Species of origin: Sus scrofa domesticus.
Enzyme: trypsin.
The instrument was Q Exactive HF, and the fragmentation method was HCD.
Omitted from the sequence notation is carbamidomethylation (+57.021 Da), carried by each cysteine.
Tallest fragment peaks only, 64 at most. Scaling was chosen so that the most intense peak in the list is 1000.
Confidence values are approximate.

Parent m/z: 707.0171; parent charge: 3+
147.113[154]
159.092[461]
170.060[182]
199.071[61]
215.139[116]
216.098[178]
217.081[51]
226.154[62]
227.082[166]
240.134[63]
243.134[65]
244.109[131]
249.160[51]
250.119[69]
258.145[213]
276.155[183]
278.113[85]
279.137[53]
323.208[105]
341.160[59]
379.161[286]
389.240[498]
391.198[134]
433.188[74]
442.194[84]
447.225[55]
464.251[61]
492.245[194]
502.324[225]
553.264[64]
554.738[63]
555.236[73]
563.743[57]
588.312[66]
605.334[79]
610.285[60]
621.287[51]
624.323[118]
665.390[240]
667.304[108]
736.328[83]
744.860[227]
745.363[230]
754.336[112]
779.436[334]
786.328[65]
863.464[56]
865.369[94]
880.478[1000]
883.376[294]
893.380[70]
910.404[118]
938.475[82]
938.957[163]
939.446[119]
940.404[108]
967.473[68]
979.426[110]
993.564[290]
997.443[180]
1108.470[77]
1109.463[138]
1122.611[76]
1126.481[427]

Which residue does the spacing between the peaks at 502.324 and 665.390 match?
The step is 163.066; tyrosine (Y) has residue mass 163.063 and matches it.

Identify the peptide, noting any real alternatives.
  WGPPKDDGGSEITNYILEK: 0.99

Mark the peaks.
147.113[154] y1
159.092[461] imm W
170.060[182] ?
199.071[61] internal SE-H2O
215.139[116] internal IT
216.098[178] internal TN
217.081[51] internal SE
226.154[62] internal PK
227.082[166] ?
240.134[63] ?
243.134[65] internal EI
244.109[131] b2
249.160[51] ?
250.119[69] internal NY-CO
258.145[213] y2-H2O
276.155[183] y2
278.113[85] internal NY
279.137[53] ?
323.208[105] internal PPK
341.160[59] b3
379.161[286] internal TNY
389.240[498] y3
391.198[134] internal NYI
433.188[74] ?
442.194[84] ?
447.225[55] ?
464.251[61] ?
492.245[194] internal ITNY
502.324[225] y4
553.264[64] internal PPKDD
554.738[63] b11-H2O++
555.236[73] b11-NH3++
563.743[57] b11++
588.312[66] ?
605.334[79] y10++
610.285[60] internal PPKDDG
621.287[51] ?
624.323[118] ?
665.390[240] y5
667.304[108] ?
736.328[83] ?
744.860[227] ?
745.363[230] ?
754.336[112] ?
779.436[334] y6
786.328[65] ?
863.464[56] y7-NH3
865.369[94] ?
880.478[1000] y7
883.376[294] ?
893.380[70] b9-NH3
910.404[118] b9
938.475[82] y17++
938.957[163] ?
939.446[119] ?
940.404[108] ?
967.473[68] ?
979.426[110] b10-H2O
993.564[290] y8
997.443[180] b10
1108.470[77] b11-H2O
1109.463[138] b11-NH3
1122.611[76] y9
1126.481[427] b11

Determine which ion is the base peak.
Assignment for m/z 880.478: y7, i.e. the last 7 residues (TNYILEK), charge 1+.

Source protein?
Titin (A0A480SN35), residues 14872 to 14890; it is shared, with other genes numbering 19.

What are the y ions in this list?
y1, y2, y3, y4, y5, y6, y7, y8, y9, y10 and y17.

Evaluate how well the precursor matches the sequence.
theoretical_mz=707.0163; error=+1.2 ppm.